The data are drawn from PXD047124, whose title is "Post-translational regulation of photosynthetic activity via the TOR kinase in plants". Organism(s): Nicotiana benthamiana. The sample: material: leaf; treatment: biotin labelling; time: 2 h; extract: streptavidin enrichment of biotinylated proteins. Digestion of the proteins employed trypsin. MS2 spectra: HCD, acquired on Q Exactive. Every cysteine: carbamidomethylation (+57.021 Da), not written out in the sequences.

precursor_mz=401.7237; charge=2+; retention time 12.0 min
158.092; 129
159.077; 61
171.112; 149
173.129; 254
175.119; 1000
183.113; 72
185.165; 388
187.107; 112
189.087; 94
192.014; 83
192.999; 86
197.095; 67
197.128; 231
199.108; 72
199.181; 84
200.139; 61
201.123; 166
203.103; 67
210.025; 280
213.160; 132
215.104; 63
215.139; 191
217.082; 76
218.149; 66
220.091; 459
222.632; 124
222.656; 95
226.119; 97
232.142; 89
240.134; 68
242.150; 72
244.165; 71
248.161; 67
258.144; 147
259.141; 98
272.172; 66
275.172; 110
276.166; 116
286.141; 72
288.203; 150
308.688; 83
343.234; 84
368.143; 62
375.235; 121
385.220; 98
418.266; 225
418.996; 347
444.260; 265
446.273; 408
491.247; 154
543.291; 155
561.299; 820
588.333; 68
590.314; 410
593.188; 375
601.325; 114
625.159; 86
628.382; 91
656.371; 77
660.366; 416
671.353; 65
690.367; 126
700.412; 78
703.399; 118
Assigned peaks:
158.092,y1-NH3
175.119,y1
242.150,b3
259.141,y2-NH3
276.166,y2
286.141,internal AVD
375.235,y3
446.273,y4
543.291,y5-H2O
561.299,y5
660.366,y6
Best candidate: AAVDAVTR
Certainty: 99%
Alternatives: none close
PTMs: none | Formula: C33H59N11O12 | Theoretical neutral mass: 801.4345 Da | Precursor mass error: -2.0 ppm | Bonds covered: 6 of 7 | Neutral mass: 801.433 Da | Stretches of unproven order: none